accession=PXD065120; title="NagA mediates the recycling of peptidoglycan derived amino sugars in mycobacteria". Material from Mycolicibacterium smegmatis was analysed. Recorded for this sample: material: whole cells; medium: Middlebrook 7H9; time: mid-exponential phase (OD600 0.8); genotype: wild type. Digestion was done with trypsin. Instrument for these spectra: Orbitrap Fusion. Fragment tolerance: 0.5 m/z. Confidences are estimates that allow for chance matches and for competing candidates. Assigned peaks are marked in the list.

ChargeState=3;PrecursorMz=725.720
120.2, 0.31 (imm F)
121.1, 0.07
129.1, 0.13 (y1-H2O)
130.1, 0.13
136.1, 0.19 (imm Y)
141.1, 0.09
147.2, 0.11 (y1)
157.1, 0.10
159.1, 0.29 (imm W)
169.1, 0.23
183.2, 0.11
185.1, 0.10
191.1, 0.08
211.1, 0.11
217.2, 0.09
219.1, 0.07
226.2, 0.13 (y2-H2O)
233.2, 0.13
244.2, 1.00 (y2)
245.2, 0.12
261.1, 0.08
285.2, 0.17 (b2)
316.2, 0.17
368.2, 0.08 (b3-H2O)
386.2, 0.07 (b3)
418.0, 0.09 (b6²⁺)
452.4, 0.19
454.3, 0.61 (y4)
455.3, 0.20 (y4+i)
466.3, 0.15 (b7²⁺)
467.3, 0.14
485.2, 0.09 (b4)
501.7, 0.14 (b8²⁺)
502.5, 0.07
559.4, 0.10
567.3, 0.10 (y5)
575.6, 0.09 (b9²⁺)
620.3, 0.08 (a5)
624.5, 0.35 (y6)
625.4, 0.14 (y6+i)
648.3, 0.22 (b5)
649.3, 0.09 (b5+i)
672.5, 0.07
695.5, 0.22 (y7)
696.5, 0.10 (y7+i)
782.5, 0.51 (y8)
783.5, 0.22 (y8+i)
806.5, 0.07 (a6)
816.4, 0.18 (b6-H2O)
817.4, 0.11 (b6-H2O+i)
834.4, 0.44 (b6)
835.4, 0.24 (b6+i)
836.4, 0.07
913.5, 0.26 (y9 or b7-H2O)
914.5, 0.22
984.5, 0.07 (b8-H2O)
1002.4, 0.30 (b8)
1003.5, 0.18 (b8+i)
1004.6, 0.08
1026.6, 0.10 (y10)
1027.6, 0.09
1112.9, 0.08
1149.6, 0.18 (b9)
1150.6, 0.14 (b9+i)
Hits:
1. FHTVYWPAFLMSAGLPLPK | confident, 99%
Molecular formula: C108H155N23O23S
Matched intensity: 75%
Backbone bonds with an ion: 15 of 18
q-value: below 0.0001
Protein: Methionine--tRNA ligase (metG, I7FSA8)
Position in protein: 269-287
Protein's organism: Mycolicibacterium smegmatis
Observed mass: 2174.138 Da
Order taken from the database: F1-H2, L10-M11, P16-L17